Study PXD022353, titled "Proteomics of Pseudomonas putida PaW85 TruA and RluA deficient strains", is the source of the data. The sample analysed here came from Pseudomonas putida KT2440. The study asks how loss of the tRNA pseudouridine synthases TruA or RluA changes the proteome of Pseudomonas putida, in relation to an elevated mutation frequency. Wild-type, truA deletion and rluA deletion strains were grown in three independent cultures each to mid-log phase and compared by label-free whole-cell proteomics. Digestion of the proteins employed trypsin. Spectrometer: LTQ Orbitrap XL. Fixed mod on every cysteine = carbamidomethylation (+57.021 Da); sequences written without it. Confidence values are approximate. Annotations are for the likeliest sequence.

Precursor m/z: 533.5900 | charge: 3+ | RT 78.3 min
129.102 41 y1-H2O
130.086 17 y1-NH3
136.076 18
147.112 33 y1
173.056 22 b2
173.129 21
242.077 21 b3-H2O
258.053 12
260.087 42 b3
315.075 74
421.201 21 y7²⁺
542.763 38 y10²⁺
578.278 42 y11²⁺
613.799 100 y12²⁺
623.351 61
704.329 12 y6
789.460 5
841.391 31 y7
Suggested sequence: DGSIAAGSVHEGQGWK
Est. probability: 0.99
Modified residues: none
Bonds covered: 8 of 15
Stretches of unproven order: D1-G2, G7-V9, E11-W15